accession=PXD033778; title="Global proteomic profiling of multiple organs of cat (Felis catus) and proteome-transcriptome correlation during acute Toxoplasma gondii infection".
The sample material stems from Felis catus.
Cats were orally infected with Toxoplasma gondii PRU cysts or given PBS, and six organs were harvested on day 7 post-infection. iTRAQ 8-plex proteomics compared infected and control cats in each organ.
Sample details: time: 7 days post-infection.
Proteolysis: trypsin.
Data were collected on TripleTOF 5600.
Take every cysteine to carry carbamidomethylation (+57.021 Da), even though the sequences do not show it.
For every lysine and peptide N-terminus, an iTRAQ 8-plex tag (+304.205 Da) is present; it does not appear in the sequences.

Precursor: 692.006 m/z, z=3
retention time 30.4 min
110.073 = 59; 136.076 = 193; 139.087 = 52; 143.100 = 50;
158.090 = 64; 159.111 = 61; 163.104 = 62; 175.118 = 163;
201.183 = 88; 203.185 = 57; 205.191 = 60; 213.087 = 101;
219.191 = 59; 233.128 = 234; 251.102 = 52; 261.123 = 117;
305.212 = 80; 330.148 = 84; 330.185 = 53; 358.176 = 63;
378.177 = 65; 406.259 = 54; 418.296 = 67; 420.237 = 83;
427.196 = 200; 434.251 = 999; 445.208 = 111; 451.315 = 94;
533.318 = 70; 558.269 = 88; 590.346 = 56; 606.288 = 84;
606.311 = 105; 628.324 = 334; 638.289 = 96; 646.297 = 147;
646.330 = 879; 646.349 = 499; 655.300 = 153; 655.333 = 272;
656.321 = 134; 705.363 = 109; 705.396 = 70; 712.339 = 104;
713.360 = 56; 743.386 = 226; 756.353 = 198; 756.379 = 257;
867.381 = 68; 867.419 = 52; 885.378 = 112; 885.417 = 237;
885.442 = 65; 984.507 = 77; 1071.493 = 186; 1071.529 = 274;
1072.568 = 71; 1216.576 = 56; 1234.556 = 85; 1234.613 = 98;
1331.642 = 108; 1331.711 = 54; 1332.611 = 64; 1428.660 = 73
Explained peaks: y1 (175.118), y4 (558.269), y5 (655.333), y6 (756.379), y7 (885.417), y9 (1071.493), y10 (1234.556), y11 (1331.642), y12 (1428.660), b1 (434.251), b3 (646.330), b4 (743.386), y1-NH3 (158.090), y3-NH3 (378.177), y5-NH3 (638.289), y10-H2O (1216.576), b3-H2O (628.324), a1 (406.259), int(PD) (213.087), int(PY-CO) (233.128), int(YS) (251.102), int(PY) (261.123), int(PPY) (358.176), int(PPYS) (445.208), imm. Y (136.076), cleaved tag (305.212)
ID: EPDPPYSVETPYGYR
Certainty: 0.99
Monoisotopic mass: 2072.9998 Da; Bond coverage: 10 of 14; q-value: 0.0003; Organism: Felis catus; Order not shown by the fragments: P2-D3, S7-V8, Y12-Y14